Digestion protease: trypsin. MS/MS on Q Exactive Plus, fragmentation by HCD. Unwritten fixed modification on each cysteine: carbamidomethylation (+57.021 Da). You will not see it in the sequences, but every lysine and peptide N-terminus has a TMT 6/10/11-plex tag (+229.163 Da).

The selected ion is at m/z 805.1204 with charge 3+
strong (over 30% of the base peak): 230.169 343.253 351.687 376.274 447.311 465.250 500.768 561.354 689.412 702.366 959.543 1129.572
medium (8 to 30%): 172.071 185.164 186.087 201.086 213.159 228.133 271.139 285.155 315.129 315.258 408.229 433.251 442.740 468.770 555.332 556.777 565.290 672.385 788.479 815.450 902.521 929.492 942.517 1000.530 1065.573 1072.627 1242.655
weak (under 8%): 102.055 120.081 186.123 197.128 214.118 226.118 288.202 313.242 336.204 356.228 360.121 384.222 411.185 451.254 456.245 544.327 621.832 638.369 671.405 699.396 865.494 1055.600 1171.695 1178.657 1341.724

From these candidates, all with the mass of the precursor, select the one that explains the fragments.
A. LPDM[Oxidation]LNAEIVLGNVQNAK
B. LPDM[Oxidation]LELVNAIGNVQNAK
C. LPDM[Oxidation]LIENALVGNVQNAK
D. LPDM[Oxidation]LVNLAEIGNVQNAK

A, LPDM[Oxidation]LNAEIVLGNVQNAK. b and y ions matched: 18 for A, 13 for B, 13 for C and 13 for D.

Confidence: confident, 99%
Fragment assignments:
- 102.055: E immonium
- 172.071: int GN
- 185.164: int IV-CO
- 186.087: int NA
- 186.123: int NV-CO
- 201.086: int AE
- 213.159: int IV
- 214.118: int NV
- 228.133: int LN
- 230.169: cleaved tag
- 271.139: int GNV
- 285.155: int LGN
- 315.129: int NAE
- 315.258: a1
- 343.253: b1
- 360.121: int PDM[Oxidation]
- 376.274: y1
- 384.222: int VLGN
- 447.311: y2
- 544.327: y3-NH3
- 555.332: b3
- 561.354: y3
- 638.369: b4-CH4SO
- 671.405: y4-H2O
- 672.385: y4-NH3
- 689.412: y4
- 702.366: b4
- 788.479: y5
- 815.450: b5
- 865.494: b6-CH4SO
- 902.521: y6
- 929.492: b6
- 942.517: y7-NH3
- 959.543: y7
- 1000.530: b7
- 1055.600: y8-NH3
- 1065.573: b8-CH4SO
- 1072.627: y8
- 1129.572: b8
- 1171.695: y9
- 1178.657: b9-CH4SO
- 1242.655: b9
- 1341.724: b10